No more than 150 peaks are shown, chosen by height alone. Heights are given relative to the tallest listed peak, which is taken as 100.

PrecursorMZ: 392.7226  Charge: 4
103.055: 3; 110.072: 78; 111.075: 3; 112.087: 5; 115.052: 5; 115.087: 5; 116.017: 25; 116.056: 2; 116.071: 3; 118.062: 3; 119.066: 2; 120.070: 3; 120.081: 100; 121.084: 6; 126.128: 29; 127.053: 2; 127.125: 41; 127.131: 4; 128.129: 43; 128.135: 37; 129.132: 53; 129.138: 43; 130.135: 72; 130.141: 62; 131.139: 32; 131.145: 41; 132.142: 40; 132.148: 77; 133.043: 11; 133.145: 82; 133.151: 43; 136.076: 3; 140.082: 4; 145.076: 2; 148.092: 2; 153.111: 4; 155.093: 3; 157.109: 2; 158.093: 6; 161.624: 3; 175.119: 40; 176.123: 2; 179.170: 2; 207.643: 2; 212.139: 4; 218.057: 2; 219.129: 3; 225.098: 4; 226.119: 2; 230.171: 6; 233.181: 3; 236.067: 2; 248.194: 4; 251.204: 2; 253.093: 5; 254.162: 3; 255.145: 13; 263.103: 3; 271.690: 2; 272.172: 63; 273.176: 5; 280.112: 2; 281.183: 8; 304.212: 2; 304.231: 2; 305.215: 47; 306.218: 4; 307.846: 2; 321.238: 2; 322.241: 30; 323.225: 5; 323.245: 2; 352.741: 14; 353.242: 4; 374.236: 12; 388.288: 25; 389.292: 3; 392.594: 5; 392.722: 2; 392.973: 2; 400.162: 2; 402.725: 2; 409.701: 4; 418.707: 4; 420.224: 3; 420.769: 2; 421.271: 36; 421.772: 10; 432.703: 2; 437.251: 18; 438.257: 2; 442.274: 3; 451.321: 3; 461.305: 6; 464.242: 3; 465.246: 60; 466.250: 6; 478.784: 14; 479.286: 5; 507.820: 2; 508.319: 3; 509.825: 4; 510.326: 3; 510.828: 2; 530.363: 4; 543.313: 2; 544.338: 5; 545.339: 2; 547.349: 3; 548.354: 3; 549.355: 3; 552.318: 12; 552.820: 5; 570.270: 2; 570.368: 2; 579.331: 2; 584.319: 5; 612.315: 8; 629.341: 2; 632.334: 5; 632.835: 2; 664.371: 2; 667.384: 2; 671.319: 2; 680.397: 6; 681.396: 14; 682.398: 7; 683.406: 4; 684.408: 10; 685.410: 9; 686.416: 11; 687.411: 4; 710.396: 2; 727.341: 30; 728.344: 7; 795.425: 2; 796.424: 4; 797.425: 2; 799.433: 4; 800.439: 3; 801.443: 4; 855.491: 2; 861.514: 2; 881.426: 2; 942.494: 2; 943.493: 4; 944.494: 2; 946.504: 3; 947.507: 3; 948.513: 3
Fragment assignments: y1 +R = 175.119; y2 +P = 272.172; y3^2 +K[TMTpro] = 352.741; y4^2 +H = 421.271; y4^3 = 281.183; y5^2 +D = 478.784; y6^2 +F = 552.318; b1 +[TMTpro]-C[Carbamidomethyl] = 465.246; b2 +F = 612.315; b3 +D = 727.341; b4^2 +H = 432.703; y1-H2O = 157.109; y1-NH3 = 158.093; y2-H2O = 254.162; y2-NH3 = 255.145; y6-H2O^2 = 543.313; a1 = 437.251; a2 = 584.319; prec^4 = 392.722; internal DH-CO = 225.098; internal DH = 253.093; internal FD = 263.103; internal FDH = 400.162; internal K[TMTpro]P = 530.363; internal HK[TMTpro] = 570.368; imm(H) = 110.072; imm(R-NH3) = 112.087; imm(F) = 120.081; imm(C(cam)) = 133.043; whole tag = 305.215; reporter = 126.128; reporter = 127.125; reporter = 127.131; reporter = 128.129; reporter = 128.135; reporter = 129.132; reporter = 129.138; reporter = 130.135; reporter = 130.141; reporter = 131.139; reporter = 131.145; reporter = 132.142; reporter = 132.148; reporter = 133.145; reporter = 133.151; imm(H) M+1 = 111.075; imm(F) M+1 = 121.084; y1 M+1 = 176.123; y2 M+1 = 273.176; whole tag M+1 = 306.218; y3^2 M+1 = 353.242; prec^4 M+1 = 392.973; y4^2 M+1 = 421.772; a1 M+1 = 438.257; b1 M+1 = 466.250; y5^2 M+1 = 479.286; y6^2 M+1 = 552.820; b3 M+1 = 728.344
Possible peptides:
#1 [TMTpro]-C[Carbamidomethyl]FDHK[TMTpro]PR | secure
Modified residues: a TMTpro tag on the N-terminus, carbamidomethylation on C1 and a TMTpro tag on K5 | Molecular formula: C57[13C]14H112N16[15N]4O17S | Calculated monoisotopic mass: 1566.8586 Da | Mass error: +1.7 ppm | Share of listed intensity explained: 78% | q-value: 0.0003 | Source protein: Zinc finger CCCH domain-containing protein 7A (ZC3H7A, Q8IWR0) | Residues: 575-581 | Observed mass: 1566.861 Da

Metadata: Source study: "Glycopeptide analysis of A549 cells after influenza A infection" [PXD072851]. The peptides come from proteins digested with trypsin. Fragmentation by HCD.